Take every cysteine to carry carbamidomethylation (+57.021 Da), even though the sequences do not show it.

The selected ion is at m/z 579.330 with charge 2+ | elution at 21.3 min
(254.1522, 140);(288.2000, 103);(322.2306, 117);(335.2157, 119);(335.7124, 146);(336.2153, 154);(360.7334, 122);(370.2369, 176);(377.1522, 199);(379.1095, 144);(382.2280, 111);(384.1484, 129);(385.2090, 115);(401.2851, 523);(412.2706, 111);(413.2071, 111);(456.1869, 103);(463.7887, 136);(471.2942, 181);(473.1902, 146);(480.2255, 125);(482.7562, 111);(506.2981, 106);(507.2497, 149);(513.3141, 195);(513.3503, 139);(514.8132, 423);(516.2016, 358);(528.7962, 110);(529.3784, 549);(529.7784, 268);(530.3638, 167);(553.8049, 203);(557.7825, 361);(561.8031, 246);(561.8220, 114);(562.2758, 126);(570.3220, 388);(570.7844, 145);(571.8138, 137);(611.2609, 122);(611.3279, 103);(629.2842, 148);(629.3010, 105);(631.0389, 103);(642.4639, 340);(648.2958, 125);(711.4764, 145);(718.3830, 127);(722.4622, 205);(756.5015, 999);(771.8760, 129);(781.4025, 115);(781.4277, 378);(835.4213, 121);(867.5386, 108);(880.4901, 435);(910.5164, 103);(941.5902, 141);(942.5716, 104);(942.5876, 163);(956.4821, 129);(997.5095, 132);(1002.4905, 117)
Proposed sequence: ESGQNIKILR (near certain)
Molecular formula: C49H88N16O16
Monoisotopic mass: 1156.6564 Da
Explained intensity: 40%
Bond coverage: 7 of 9
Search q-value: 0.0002
Neutral mass: 1156.645 Da
Order not shown by the fragments: G3-Q4, L9-R10
Fragment matches:
- y2, 288.20
- y3, 401.29
- y4, 529.38
- y5, 642.46
- y6, 756.50
- y8, 941.59
- y8^2, 471.29
- y9^2, 514.81
- b5, 516.20
- b6, 629.28
- y6-17^2, 370.24
- y7-17, 867.54
- y9-17^2, 506.30
- b4-18, 384.15
- parent-18^2, 570.32
- y8 iso1, 942.59

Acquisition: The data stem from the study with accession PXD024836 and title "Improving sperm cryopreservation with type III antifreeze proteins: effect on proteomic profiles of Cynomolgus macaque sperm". Recorded for this sample: organism: Macaca fascicularis; material: sperm. The digest was prepared with trypsin. Instrument of acquisition: timsTOF Pro.